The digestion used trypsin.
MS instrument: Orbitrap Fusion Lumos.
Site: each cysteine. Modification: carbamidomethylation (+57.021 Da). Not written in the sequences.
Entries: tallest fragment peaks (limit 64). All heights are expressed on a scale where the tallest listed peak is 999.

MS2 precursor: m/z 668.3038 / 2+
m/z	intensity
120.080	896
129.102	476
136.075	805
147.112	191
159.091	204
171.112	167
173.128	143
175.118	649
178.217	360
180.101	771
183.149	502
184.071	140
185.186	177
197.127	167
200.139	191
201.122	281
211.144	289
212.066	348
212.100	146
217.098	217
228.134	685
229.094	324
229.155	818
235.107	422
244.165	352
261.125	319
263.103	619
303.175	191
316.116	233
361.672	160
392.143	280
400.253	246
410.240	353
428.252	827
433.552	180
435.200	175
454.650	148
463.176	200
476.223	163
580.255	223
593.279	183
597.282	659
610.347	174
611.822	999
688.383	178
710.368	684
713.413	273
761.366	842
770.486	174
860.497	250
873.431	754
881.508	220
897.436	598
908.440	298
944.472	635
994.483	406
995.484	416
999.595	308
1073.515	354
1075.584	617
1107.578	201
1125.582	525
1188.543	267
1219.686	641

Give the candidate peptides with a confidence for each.
1. FDEAYIYMQR (0.99)

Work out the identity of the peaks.
120.080  immonium F
136.075  immonium Y
175.118  y1
235.107  a2
263.103  b2
303.175  y2
316.116  int(DEA)
392.143  b3
463.176  b4
580.255  y4-NH3
597.282  y4
710.368  y5
873.431  y6
944.472  y7
1073.515  y8
1188.543  y9